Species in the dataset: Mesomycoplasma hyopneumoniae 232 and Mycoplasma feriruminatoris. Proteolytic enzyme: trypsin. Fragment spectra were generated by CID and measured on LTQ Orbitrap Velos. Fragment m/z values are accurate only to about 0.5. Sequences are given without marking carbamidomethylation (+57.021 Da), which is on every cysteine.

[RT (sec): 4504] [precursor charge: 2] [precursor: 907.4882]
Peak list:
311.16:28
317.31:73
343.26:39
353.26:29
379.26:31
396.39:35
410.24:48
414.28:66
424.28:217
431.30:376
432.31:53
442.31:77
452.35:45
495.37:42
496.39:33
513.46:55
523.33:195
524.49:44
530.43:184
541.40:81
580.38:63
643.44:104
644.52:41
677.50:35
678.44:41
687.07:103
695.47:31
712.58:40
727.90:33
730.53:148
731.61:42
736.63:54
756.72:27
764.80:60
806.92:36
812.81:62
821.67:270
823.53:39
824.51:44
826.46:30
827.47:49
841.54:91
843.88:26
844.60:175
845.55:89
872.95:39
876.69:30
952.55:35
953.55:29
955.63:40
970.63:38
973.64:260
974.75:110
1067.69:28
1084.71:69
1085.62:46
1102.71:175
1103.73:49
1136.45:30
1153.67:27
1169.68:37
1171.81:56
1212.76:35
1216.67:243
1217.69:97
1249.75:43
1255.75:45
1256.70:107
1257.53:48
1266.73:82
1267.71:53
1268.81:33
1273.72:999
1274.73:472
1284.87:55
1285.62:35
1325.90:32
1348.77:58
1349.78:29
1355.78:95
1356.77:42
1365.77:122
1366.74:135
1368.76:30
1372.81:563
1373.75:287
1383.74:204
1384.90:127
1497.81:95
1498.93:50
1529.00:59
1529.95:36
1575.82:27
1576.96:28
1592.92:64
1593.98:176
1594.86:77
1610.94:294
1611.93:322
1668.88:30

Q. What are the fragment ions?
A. 1273.72: y12 | 1372.81: y13 | 1274.73: y12 13C | 431.30: y4 | 1611.93: b16 13C | 1610.94: b16 | 1373.75: y13 13C | 821.67: y16++ | 973.64: y9 | 1216.67: y11 | 424.28: b5-H2O | 1383.74: b14 | 523.33: b6-H2O | 530.43: y5 | 1593.98: b16-NH3 | 1102.71: y10 | 844.60: y8 | 730.53: y7 | 1366.74: b14-NH3 | 1384.90: b14 13C | 1365.77: b14-H2O | 974.75: y9 13C | 1256.70: y12-NH3 or a13 | 643.44: y6 | 687.07: y13++ | 1217.69: y11 13C | 1355.78: y13-NH3 or a14 | 1497.81: b15 | 841.54: b9 | 845.55: y8 13C | 1266.73: b13-H2O | 541.40: b6 | 442.31: b5 | 1594.86: b16-NH3 13C | 317.31: y3 | 1592.92: b16-H2O | 580.38: b7-H2O | 1529.00: y15 | 1284.87: b13 | 432.31: y4 13C | 1498.93: b15 13C | 1103.73: y10 13C | 827.47: y8-NH3 | 1255.75: y12-H2O | 824.51: b9-NH3 | 524.49: b6-H2O 13C | 731.61: y7 13C | 644.52: y6 13C | 955.63: y9-H2O | 823.53: b9-H2O | 343.26: b4 | 970.63: b10 | 1529.95: y15 13C | 952.55: b10-H2O | 695.47: b8-NH3 | 1153.67: b12-H2O

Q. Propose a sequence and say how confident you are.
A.
* ATIGVVGNEENSLVNIGK (0.99)

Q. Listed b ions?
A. b4, b5, b6, b9, b10, b13, b14, b15 and b16.

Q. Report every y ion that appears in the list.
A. y3, y4, y5, y6, y7, y8, y9, y10, y11, y12, y13, y15 and y16.